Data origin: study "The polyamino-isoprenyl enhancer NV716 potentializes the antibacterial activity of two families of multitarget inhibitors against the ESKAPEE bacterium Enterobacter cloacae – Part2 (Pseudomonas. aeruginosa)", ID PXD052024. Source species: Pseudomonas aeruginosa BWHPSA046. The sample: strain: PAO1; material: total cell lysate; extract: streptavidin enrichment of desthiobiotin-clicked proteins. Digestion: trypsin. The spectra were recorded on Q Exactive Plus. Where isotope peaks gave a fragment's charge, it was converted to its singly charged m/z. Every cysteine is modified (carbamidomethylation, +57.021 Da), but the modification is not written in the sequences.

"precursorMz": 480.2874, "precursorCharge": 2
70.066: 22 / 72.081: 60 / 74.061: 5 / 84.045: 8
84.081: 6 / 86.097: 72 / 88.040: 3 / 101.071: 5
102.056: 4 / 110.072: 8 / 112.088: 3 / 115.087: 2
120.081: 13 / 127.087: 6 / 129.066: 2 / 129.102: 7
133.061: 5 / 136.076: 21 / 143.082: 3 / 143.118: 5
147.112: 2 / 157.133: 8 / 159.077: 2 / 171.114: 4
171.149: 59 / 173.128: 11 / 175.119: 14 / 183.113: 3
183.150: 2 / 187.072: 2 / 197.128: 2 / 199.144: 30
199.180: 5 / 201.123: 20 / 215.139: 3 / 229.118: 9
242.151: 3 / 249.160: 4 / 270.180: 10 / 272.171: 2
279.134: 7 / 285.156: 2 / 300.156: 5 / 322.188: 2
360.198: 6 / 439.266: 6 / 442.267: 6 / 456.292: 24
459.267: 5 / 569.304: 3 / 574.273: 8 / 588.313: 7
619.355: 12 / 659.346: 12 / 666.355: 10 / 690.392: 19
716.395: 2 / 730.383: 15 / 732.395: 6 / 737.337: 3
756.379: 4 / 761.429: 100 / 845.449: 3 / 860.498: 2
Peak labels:
| m/z | ion |
|---|---|
| 175.119 | y1 +R |
| 456.292 | y4 +PAL |
| 619.355 | y5 +Y |
| 690.392 | y6 +A |
| 761.429 | y7 +A |
| 860.498 | y8 +V |
| 199.144 | b2 +VV |
| 270.180 | b3 +A |
| 439.266 | y4-NH3 |
| 171.149 | a2 |
| 115.087 | internal AA-CO |
| 143.082 | internal AA |
| 143.118 | internal VA-CO |
| 171.114 | internal VA |
| 242.151 | internal VAA |
| 70.066 | Imm-P |
| 72.081 | Imm-V |
| 86.097 | Imm-L/I |
| 112.088 | Imm-R-NH3 |
| 136.076 | Imm-Y |
Match: VVAAYPALR
Match probability: 99%
Modifications: none | Formula: C45H74N12O11 | Monoisotopic mass: 958.5600 Da | Precursor error: +0.3 ppm | Matched intensity: 65% | Backbone bonds with an ion: 6 of 8 | Observed mass: 958.560 Da